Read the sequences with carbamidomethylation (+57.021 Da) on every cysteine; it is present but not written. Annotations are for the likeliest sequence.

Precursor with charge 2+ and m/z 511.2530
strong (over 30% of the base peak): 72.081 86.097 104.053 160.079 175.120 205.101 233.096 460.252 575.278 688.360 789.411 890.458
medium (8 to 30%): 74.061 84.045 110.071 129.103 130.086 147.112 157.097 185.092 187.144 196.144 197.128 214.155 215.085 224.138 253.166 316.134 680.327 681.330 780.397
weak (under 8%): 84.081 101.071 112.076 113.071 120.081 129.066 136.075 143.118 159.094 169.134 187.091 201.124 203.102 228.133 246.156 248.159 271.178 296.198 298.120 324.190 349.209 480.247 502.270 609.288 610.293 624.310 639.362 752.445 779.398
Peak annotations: 72.081 is imm(V), 74.061 is imm(T), 84.045 is imm(E-H2O), 86.097 is imm(L/I), 104.053 is imm(M), 129.103 is internal GV-CO, 157.097 is internal GV, 175.120 is y1, 185.092 is internal TT-H2O, 203.102 is internal TT, 205.101 is a2, 215.085 is b2-H2O, 233.096 is b2, 316.134 is b3-H2O, 460.252 is y4, 575.278 is y5, 688.360 is y6, 789.411 is y7, 890.458 is y8
What it could be:
* MTTLDGVER, 0.99
Mods: none | Chemical formula: C41H72N12O16S | Intensity explained: 66% | Bond coverage: 6 of 8 | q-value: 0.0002 | From protein: Phenylalanine--tRNA ligase beta subunit (pheT, A0AAJ5VDG8) | Precursor neutral mass: 1020.491 Da | Order taken from the database: G6-E8
Likely interfering peptide: QLVAEMTTK (2+, m/z 510.77): 147.112 is y1, 248.159 is y2, 349.209 is y3, 480.247 is y4, 609.288 is y5, 680.327 is y6, 779.398 is y7

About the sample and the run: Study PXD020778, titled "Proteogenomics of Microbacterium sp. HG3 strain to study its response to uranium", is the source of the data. This one is from Microbacterium sp. Recorded for this sample: strain: HG3. The proteins underwent trypsin digestion. The measurements were made on Q Exactive HF.